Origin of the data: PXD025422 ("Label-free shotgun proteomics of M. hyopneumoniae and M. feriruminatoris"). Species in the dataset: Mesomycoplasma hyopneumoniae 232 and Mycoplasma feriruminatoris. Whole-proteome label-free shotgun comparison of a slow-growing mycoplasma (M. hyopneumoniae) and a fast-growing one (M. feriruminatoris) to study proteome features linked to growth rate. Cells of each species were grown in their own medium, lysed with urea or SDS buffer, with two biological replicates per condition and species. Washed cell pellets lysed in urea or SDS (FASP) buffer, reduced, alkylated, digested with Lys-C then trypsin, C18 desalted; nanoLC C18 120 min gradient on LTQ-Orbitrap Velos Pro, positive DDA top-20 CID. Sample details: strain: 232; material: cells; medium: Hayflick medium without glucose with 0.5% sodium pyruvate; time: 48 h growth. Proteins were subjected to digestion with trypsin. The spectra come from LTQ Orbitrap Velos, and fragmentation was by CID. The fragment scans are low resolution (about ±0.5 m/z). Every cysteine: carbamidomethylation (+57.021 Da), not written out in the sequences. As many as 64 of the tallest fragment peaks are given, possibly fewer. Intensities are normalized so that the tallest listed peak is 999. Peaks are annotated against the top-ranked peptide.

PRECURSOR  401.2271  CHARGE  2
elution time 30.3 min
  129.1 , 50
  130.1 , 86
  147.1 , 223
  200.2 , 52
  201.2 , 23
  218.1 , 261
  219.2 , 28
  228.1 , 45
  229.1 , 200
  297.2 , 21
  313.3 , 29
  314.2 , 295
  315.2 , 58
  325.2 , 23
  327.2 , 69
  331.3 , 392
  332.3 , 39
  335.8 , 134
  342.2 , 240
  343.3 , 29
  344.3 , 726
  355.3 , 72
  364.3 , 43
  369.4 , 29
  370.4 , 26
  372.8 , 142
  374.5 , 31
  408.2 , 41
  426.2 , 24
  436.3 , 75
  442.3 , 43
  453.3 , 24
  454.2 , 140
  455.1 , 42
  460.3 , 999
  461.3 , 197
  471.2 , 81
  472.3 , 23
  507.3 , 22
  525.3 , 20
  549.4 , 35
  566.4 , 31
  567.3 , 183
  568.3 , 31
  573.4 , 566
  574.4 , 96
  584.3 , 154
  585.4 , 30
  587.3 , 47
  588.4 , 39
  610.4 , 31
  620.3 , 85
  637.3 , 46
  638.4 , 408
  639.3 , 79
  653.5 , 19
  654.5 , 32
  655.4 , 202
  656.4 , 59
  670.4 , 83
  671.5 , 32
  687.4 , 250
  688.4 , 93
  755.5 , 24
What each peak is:
y1: 147.1
y2: 218.1
y3: 331.3
y4: 460.3
y5: 573.4
y6: 687.4
y6^2: 344.3
y7^2: 372.8
b3: 229.1
b4: 342.2
b5: 471.2
b6: 584.3
b7: 655.4
y1-18: 129.1
y1-17: 130.1
y2-18: 200.2
y4-18: 442.3
y6-17: 670.4
b4-17: 325.2
b5-18: 453.3
b5-17: 454.2
b6-17: 567.3
b7-18: 637.3
b7-17: 638.4
y3-17 or a4: 314.2
b5-17 isotope: 455.1
y4 isotope: 461.3
b5 isotope: 472.3
b6-17 isotope: 568.3
y5 isotope: 574.4
b6 isotope: 585.4
b7-17 isotope: 639.3
b7 isotope: 656.4
y6-17 isotope: 671.5
y6 isotope: 688.4
Rank 1: GGNLEIAK
Match confidence: 99%
Precursor error: +0.5 ppm | Share of listed intensity explained: 85% | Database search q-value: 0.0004 | Protein: Elongation factor Ts (tsf, Q601Z2) | Protein positions: 172-179 | Taxon: Mesomycoplasma hyopneumoniae | Order not shown by the fragments: none